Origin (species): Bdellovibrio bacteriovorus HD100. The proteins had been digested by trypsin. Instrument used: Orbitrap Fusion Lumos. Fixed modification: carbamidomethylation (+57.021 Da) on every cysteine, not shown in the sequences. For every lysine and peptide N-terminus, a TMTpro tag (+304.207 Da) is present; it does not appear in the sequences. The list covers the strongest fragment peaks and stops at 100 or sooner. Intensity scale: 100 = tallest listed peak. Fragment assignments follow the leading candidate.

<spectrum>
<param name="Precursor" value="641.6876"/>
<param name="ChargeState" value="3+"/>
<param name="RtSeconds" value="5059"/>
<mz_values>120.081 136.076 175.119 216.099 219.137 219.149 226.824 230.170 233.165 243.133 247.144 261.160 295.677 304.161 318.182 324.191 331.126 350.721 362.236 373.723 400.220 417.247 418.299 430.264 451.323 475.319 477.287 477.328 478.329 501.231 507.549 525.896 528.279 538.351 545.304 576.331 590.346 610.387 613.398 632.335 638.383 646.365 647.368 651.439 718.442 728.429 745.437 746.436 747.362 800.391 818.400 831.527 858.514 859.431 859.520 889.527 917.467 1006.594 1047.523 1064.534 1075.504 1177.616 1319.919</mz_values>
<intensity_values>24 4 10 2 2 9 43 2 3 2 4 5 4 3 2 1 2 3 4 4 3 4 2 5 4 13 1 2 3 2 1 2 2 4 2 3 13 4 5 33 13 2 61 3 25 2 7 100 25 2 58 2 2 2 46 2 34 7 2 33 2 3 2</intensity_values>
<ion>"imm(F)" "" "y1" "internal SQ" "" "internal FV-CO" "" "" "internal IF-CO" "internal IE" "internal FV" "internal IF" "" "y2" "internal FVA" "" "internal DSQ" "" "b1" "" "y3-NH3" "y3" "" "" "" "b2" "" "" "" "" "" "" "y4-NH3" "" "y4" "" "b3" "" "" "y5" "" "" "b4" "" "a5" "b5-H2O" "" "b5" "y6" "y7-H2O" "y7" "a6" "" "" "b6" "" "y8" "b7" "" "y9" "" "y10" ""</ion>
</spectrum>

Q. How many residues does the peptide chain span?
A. It has 15 residues.

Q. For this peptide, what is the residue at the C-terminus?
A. The residue is arginine (R).

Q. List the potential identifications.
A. GLDGVIFVADSQIER
Probability: 99%